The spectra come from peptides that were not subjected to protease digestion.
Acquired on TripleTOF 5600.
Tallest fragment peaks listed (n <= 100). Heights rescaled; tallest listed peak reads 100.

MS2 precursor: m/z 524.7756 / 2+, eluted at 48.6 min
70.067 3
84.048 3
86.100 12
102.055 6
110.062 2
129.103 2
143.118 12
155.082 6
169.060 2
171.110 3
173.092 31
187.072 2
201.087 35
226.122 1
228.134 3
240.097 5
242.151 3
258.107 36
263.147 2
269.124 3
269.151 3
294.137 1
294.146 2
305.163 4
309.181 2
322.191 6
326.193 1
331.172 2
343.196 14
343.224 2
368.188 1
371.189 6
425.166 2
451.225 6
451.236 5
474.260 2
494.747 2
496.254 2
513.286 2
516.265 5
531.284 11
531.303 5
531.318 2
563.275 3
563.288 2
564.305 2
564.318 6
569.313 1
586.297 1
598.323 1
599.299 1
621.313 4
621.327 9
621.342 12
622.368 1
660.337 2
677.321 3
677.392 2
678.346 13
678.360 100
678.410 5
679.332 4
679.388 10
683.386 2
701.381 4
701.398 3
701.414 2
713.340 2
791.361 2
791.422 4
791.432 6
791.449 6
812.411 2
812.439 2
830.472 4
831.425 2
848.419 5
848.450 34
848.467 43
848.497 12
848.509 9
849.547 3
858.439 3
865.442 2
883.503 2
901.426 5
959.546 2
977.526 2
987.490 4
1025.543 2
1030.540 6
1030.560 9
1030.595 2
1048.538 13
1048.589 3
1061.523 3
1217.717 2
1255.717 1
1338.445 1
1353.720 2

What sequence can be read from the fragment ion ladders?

Precursor neutral mass is 1047.537 Da (m/z 524.7756, charge state 2+).

y ions in order from the C-terminus, measured from water plus a proton (19.018):
y2 322.191: +303.173 = a gap (could be F + R, in either order)
y3 451.225: +129.034 = E
y4 564.318: +113.093 = L/I
y5 621.342: +57.024 = G
y6 678.360: +57.018 = G
y7 791.449: +113.089 = L/I
y8 848.467: +57.018 = G
y9 977.526: +129.059 = E
From the last y ion to the whole peptide (MH+): 71.02 = A

Here is the b series, read from the N-terminus and starting from a proton (1.007):
b2 201.087: +200.080 = a gap (could be A + E, or C + P, in either order)
b3 258.107: +57.020 = G
b4 371.189: +113.082 = L/I
b(n) 598.323: +227.134 = a gap (could be A + R, or L/I + N, or Q + V, in either order)
Delta mass, final b ion to full peptide (MH+ minus water): 432.21 = an unresolved gap

From these steps alone: AEGLGGLE[303.173 Da]. Leu and Ile weigh the same, so both are written L.

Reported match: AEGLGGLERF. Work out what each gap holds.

303.173: RF, 303.170 by calculation
Total: 1047.535 Da calculated, 1047.537 Da from the precursor.

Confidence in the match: 99%
Assignments: 322.191 [y2] | 451.225 [y3] | 564.318 [y4] | 621.342 [y5] | 678.360 [y6] | 791.449 [y7] | 848.467 [y8] | 977.526 [y9] | 201.087 [b2] | 258.107 [b3] | 371.189 [b4] | 598.323 [b7] | 305.163 [y2-NH3] | 660.337 [y6-H2O] | 331.172 [y6-NH3(2+)] | 830.472 [y8-H2O] | 831.425 [y8-NH3] | 240.097 [b3-H2O] | 865.442 [b9-H2O] | 173.092 [a2] | 516.265 [prec-NH3(2+)] | 169.060 [internal EG-H2O] | 187.072 [internal EG] | 228.134 [internal GLG] | 102.055 [Imm-E]